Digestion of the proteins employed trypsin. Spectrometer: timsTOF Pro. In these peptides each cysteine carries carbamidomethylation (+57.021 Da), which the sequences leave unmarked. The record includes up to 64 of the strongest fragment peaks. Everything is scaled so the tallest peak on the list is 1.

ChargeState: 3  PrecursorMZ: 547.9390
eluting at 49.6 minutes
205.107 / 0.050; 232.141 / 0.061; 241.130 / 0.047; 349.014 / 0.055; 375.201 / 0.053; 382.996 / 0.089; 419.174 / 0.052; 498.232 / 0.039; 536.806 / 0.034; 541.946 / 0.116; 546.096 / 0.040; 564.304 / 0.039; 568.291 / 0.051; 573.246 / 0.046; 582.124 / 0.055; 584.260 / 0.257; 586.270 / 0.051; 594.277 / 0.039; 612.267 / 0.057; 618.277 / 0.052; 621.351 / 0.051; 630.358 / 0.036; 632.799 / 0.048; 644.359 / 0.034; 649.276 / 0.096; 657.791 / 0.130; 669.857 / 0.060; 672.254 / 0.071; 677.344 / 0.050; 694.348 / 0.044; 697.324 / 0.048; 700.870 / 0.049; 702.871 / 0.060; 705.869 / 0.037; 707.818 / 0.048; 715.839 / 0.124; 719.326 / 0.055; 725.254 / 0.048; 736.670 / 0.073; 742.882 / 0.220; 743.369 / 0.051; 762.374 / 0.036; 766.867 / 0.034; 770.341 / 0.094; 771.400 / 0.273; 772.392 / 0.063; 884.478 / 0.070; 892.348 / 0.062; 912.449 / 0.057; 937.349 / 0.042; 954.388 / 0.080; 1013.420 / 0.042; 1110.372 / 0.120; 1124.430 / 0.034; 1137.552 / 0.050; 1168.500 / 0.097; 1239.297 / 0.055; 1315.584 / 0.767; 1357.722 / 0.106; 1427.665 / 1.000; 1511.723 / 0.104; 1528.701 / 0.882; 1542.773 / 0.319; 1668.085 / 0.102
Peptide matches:
1) ITIFGRPGCGFCTR 90%
Calculated mass: 1640.7916 Da; Matched intensity: 35%; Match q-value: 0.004; Order not shown by the fragments: G5-R6, P7-R14
Fragment matches:
205.107 / 0.050 ?; 232.141 / 0.061 ?; 241.130 / 0.047 ?; 349.014 / 0.055 ?; 375.201 / 0.053 ?; 382.996 / 0.089 ?; 419.174 / 0.052 y3-NH3+; 498.232 / 0.039 ?; 536.806 / 0.034 ?; 541.946 / 0.116 ?; 546.096 / 0.040 ?; 564.304 / 0.039 ?; 568.291 / 0.051 ?; 573.246 / 0.046 ?; 582.124 / 0.055 ?; 584.260 / 0.257 y10++; 586.270 / 0.051 ?; 594.277 / 0.039 ?; 612.267 / 0.057 ?; 618.277 / 0.052 ?; 621.351 / 0.051 ?; 630.358 / 0.036 ?; 632.799 / 0.048 ?; 644.359 / 0.034 ?; 649.276 / 0.096 y11-NH3++; 657.791 / 0.130 y11++; 669.857 / 0.060 ?; 672.254 / 0.071 ?; 677.344 / 0.050 ?; 694.348 / 0.044 ?; 697.324 / 0.048 ?; 700.870 / 0.049 ?; 702.871 / 0.060 ?; 705.869 / 0.037 ?; 707.818 / 0.048 ?; 715.839 / 0.124 ?; 719.326 / 0.055 ?; 725.254 / 0.048 ?; 736.670 / 0.073 ?; 742.882 / 0.220 ?; 743.369 / 0.051 ?; 762.374 / 0.036 ?; 766.867 / 0.034 ?; 770.341 / 0.094 ?; 771.400 / 0.273 ?; 772.392 / 0.063 ?; 884.478 / 0.070 ?; 892.348 / 0.062 ?; 912.449 / 0.057 ?; 937.349 / 0.042 y8-NH3+; 954.388 / 0.080 y8+; 1013.420 / 0.042 ?; 1110.372 / 0.120 ?; 1124.430 / 0.034 ?; 1137.552 / 0.050 ?; 1168.500 / 0.097 ?; 1239.297 / 0.055 ?; 1315.584 / 0.767 ?; 1357.722 / 0.106 ?; 1427.665 / 1.000 y12+; 1511.723 / 0.104 ?; 1528.701 / 0.882 y13+; 1542.773 / 0.319 ?; 1668.085 / 0.102 ?